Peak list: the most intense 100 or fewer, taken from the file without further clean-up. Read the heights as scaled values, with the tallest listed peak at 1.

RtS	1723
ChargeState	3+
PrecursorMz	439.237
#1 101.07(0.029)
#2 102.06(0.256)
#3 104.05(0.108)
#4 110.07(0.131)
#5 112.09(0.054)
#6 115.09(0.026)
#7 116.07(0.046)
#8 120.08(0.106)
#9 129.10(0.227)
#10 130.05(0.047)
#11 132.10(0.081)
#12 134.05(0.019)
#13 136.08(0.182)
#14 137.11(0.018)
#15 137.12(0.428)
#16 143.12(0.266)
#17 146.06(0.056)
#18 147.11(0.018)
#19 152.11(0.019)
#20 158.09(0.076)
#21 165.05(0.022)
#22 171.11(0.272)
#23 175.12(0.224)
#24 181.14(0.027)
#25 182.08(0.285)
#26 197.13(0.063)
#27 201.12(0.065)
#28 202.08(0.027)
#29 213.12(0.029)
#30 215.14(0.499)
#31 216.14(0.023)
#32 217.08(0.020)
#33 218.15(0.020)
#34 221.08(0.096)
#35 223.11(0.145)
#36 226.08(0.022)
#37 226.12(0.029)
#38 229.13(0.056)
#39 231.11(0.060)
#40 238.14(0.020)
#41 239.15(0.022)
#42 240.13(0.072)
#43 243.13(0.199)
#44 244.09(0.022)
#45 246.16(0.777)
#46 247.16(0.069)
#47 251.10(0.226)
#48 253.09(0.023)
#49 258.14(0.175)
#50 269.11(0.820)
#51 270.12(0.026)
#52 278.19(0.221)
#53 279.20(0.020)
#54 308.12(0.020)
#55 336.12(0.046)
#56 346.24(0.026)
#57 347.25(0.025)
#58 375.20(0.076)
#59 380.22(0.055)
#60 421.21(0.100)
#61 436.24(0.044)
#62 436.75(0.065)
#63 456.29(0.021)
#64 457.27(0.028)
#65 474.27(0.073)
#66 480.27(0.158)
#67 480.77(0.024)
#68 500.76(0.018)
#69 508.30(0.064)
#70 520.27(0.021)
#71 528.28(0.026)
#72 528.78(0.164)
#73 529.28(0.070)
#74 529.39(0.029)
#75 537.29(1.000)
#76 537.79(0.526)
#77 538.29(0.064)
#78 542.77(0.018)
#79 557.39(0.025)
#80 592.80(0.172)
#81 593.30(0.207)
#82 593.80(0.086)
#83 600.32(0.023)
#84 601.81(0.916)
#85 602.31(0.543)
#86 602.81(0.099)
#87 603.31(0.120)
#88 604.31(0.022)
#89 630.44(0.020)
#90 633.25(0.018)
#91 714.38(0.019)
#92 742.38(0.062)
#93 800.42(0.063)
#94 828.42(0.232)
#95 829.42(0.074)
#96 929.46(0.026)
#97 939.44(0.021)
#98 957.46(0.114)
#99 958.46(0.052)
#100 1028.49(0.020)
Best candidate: LENSLREVEAR
Match probability: 99%
Modified residues: none; Calculated monoisotopic mass: 1314.6892 Da; Share of listed intensity explained: 54%; Source protein: Keratin, type I cytoskeletal 18 (KRT18, P05783); Taxon: Homo sapiens; Precursor neutral mass: 1314.689 Da; Order not shown by the fragments: L5-E7
What each peak is: 537.29 y9++, 601.81 y10++, 246.16 y2, 602.31 y10++ isotope, 537.79 y9++ isotope, 215.14 a2, 102.06 immonium E, 175.12 y1, 593.30 y10-NH3++, 243.13 b2, 592.80 y10-H2O++, 528.78 y9-NH3++, 480.27 y8++, 603.31 y10++ 3rd isotope, 602.81 y10++ 2nd isotope, 593.80 y10-NH3++ isotope, 375.20 y3, 158.09 y1-NH3, 474.27 y4, 529.28 y9-NH3++ isotope, 247.16 y2 isotope, 201.12 int SL, 436.75 y7++, 538.29 y9++ 2nd isotope, 742.38 y6-NH3, 229.13 y2-NH3, 112.09 immonium R-NH3, 202.08 int NS, 528.28 y9-H2O++, 480.77 y8++ isotope, 216.14 a2 isotope, 244.09 int EN, 226.08 int EN-H2O

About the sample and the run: The sample was taken from Homo sapiens. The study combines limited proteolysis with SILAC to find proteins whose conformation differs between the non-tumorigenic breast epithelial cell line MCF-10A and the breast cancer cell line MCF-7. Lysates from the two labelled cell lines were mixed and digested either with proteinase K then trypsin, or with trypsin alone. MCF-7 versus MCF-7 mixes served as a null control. Recorded for this sample: strain: MCF-7; material: cell lysate; method: SILAC, Q Exactive; silac pair: MCF-7 vs MCF-7 control. Fragmentation used: HCD.